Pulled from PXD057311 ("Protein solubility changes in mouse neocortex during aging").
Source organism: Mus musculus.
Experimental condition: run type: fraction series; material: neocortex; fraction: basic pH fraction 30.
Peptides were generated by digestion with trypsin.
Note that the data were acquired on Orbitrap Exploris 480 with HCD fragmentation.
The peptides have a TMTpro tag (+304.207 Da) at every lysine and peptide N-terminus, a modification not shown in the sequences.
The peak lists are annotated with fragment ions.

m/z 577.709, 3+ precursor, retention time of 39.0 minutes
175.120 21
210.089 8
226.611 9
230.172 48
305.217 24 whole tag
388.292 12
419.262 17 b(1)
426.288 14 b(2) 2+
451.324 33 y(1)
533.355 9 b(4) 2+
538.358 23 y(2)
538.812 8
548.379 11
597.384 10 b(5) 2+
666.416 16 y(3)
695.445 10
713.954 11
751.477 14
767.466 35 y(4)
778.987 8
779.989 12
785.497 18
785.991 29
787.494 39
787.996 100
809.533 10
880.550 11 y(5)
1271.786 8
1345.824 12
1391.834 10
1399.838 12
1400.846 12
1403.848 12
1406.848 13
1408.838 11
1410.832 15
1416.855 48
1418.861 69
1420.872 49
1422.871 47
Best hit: NKLTQSK, probability 99%
Calculated monoisotopic mass: 1730.0872 Da; Cleavages seen: 6 of 6; Protein match: Complement C3 (C3, P01027); Position in protein: 608-614; Species: Mus musculus; Measured neutral mass: 1730.105 Da; Order taken from the database: none